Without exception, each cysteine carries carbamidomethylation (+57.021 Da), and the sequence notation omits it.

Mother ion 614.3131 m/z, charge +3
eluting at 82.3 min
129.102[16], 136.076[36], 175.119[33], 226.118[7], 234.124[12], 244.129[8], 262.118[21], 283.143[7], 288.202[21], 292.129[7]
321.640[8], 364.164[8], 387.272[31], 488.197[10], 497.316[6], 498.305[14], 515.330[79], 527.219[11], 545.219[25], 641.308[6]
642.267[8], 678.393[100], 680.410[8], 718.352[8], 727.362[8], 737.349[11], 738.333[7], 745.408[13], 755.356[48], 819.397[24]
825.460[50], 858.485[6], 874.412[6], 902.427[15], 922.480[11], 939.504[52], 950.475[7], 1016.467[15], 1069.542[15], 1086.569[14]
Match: DKEDGPLFNFYQVIR (prob. 0.98)
Modified residues: none
Calculated mass: 1839.9155 Da
Precursor mass error: +1.0 ppm
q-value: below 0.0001
Observed mass: 1839.917 Da
Order taken from the database: D1-K2, E3-D4
Peak annotations:
ion	m/z
y5	678.393
y4	515.330
y7	939.504
y6	825.460
b7	755.356
imm(Y)	136.076
y1	175.119
y3	387.272
b5	545.219
int FN	262.118
y2	288.202
b9	1016.467
y8-NH3	1069.542
b8	902.427
y8	1086.569
y4-NH3	498.305
int FN-CO	234.124
y7-NH3	922.480
b7-H2O	737.349
b4	488.197
a7	727.362
b6	642.267
b6++	321.640
b2	244.129
int YQ	292.129
b2-H2O	226.118
b7-NH3	738.333
y4-H2O	497.316

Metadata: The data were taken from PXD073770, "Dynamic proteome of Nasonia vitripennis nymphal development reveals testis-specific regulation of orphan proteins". Organism of origin: Nasonia vitripennis. The sample was digested using trypsin. The measurements were made on Q Exactive HF.